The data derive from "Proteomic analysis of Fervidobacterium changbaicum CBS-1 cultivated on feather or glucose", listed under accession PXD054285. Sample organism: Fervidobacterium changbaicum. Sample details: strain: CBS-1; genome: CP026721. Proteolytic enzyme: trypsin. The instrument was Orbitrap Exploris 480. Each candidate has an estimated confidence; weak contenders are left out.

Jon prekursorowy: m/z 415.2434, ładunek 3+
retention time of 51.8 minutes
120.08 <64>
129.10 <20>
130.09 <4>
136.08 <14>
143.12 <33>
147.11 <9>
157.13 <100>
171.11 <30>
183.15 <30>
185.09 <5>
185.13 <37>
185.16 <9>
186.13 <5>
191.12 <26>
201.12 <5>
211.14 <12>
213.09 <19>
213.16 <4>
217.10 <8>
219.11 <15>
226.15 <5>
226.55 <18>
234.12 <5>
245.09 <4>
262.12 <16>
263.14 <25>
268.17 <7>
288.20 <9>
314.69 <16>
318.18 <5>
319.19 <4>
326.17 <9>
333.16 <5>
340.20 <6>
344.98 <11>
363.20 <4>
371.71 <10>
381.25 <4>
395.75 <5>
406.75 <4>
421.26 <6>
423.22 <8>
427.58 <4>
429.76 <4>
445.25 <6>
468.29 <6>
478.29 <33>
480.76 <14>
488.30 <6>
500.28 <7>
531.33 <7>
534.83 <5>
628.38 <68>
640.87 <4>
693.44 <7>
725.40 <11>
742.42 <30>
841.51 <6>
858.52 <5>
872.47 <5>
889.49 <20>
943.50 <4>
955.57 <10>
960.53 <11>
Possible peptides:
#1 ALVAFNPDLRK 0.99
Mods: none
Formula: C57H94N16O15
Monoisotopic mass: 1242.7085 Da
Error: -0.1 ppm
Intensity explained: 67%
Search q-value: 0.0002
Protein: Small ribosomal subunit protein uS9 (rpsI, A0ABX5QUE3)
Organism: Fervidobacterium changbaicum
Precursor neutral mass: 1242.708 Da
Peak assignments: [(147.11, "y1"), (531.33, "y4"), (628.38, "y5"), (314.69, "y5 2+"), (742.42, "y6"), (371.71, "y6 2+"), (889.49, "y7"), (445.25, "y7 2+"), (960.53, "y8"), (480.76, "y8 2+"), (185.13, "b2"), (129.10, "y1-H2O"), (130.09, "y1-NH3"), (725.40, "y6-NH3"), (363.20, "y6-NH3 2+"), (872.47, "y7-NH3"), (943.50, "y8-NH3"), (157.13, "a2"), (143.12, "internal VA-CO"), (171.11, "internal VA"), (185.09, "internal PD-CO"), (191.12, "internal AF-CO"), (213.09, "internal PD"), (213.16, "internal LV"), (219.11, "internal AF"), (234.12, "internal FN-CO"), (262.12, "internal FN"), (318.18, "internal VAF"), (326.17, "internal PDL"), (333.16, "internal AFN"), (120.08, "immonium F")]